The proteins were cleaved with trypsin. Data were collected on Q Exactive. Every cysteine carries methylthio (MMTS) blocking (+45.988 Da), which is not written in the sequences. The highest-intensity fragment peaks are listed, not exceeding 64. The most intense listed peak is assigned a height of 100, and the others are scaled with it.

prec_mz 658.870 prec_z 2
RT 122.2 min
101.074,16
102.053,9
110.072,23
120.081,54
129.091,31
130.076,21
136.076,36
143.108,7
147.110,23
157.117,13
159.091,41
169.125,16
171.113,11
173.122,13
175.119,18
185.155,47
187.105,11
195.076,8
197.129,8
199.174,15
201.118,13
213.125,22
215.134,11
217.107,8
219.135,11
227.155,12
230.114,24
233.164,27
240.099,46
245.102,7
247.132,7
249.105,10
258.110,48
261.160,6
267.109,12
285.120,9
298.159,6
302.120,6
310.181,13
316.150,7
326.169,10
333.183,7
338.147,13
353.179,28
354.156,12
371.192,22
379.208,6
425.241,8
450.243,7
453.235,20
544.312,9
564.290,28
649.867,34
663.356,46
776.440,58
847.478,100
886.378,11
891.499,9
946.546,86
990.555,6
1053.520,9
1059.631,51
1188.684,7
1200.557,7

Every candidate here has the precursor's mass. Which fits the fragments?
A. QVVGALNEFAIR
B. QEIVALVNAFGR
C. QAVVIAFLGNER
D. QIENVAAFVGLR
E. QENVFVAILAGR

QEIVALVNAFGR, choice B. Matched ions (b and y): 3 for A, 11 for B, 2 for C, 4 for D and 4 for E.

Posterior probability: 99%
Fragment annotation:
- 175.119: y1
- 379.208: y3
- 450.243: y4
- 564.290: y5
- 663.356: y6
- 776.440: y7
- 847.478: y8
- 946.546: y9
- 1059.631: y10
- 258.110: b2
- 371.192: b3
- 240.099: b2-H2O
- 353.179: b3-H2O
- 453.235: b4-NH3
- 230.114: a2
- 649.867: prec-H2O 2+
- 171.113: internal VA
- 120.081: immonium F